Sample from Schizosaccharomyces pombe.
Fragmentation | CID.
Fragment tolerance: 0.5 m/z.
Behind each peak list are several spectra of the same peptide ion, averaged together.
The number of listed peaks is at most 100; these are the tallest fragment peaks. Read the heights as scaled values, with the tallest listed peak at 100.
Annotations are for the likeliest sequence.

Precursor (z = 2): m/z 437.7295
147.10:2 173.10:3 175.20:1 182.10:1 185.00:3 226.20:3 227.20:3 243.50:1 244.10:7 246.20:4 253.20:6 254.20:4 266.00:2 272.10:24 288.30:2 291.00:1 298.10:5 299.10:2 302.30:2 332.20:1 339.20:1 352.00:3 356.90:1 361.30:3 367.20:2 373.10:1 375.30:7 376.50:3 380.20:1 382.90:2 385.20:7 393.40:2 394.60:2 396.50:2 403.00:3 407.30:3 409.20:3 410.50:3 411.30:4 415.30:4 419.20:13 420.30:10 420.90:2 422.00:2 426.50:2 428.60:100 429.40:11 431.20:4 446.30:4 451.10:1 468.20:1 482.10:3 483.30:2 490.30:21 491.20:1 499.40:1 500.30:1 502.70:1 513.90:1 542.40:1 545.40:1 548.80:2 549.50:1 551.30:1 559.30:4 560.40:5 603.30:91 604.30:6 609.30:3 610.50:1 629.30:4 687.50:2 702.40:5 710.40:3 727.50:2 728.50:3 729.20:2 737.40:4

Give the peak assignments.
y2 (246.20); y3 (361.30); y4 (490.30); y5 (603.30); y6 (702.40); b2 (173.10); b3 (272.10); b4 (385.20); b6 (629.30); b7-H2O (710.40); a3 (244.10); precursor-H2O^2 (428.60); y4+i (491.20); y5+i (604.30)

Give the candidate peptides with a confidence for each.
DGVIEDVK, 98%